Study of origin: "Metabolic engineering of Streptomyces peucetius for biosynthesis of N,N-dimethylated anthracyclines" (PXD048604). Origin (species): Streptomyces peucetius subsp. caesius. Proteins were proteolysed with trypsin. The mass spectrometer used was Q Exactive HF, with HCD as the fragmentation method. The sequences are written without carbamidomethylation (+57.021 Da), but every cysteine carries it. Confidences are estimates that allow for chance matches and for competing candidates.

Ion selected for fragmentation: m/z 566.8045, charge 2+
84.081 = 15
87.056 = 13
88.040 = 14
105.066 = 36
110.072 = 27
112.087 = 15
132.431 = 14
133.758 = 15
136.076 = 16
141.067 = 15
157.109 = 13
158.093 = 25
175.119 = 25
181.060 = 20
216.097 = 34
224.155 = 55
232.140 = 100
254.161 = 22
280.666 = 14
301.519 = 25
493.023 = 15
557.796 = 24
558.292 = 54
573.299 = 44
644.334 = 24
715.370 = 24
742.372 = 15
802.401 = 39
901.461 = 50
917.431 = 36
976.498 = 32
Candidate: RPHPLQGDGR
Confidence: very high, 99%
Modified residues: none
Calculated mass: 1131.5897 Da
Precursor error: +4.2 ppm
Matched intensity: 48%
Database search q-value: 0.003
From protein: RNase adapter RapZ (rapZ, A0ABY6I3E9)
Species: Streptomyces peucetius
Precursor neutral mass: 1131.594 Da
Order taken from the database: P4-D8
Peak annotations: 88.040: imm. D, 110.072: imm. H, 112.087: imm. R-NH3, 157.109: y1-H2O, 158.093: y1-NH3, 175.119: y1, 232.140: y2, 254.161: b2, 557.796: prec-H2O++, 558.292: prec-NH3++, 742.372: y7, 901.461: b8, 976.498: y9
Further peaks fit a co-eluting peptide: SQDSAAPETAR, 2+, precursor 566.77. Ions: 216.097: b2, 573.299: y5, 644.334: y6, 715.370: y7, 802.401: y8, 917.431: y9